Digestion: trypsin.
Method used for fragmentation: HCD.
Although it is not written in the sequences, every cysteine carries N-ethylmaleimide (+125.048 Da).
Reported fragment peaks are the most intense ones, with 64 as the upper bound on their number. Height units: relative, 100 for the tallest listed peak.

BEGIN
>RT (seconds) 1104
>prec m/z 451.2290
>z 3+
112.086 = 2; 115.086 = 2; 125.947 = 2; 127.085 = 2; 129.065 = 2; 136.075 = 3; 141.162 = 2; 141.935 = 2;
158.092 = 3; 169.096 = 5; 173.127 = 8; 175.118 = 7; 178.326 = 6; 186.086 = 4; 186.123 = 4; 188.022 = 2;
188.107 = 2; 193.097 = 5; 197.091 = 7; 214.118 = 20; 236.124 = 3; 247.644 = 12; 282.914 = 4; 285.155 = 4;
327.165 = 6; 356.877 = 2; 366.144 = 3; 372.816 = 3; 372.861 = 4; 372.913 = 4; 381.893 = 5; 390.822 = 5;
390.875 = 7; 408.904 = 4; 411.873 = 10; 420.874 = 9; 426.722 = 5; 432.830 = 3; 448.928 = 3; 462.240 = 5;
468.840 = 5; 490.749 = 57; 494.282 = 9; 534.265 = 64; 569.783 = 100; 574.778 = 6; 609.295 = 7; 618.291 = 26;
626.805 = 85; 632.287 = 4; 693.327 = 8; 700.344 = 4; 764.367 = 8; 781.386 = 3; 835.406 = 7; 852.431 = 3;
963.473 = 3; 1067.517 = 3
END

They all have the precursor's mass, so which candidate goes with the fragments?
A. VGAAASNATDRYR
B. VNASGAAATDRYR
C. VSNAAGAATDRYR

Candidate B, VNASGAAATDRYR. Ion matches (b and y): 5 for A, 14 for B and 8 for C.

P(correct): 0.99
Assignments: 112.09 -> Imm-R-NH3; 129.07 -> internal GA; 136.08 -> Imm-Y; 158.09 -> y1-NH3; 175.12 -> y1; 186.09 -> internal NA; 186.12 -> a2; 197.09 -> b2-NH3; 214.12 -> b2; 247.64 -> y3²⁺; 285.16 -> b3; 426.72 -> y7²⁺; 462.24 -> y8²⁺; 490.75 -> y9²⁺; 494.28 -> y3; 534.27 -> y10²⁺; 569.78 -> y11²⁺; 618.29 -> y12-NH3²⁺; 626.81 -> y12²⁺; 693.33 -> y5-NH3; 764.37 -> y6-NH3; 781.39 -> y6; 835.41 -> y7-NH3; 852.43 -> y7; 963.47 -> y9-NH3; 1067.52 -> y10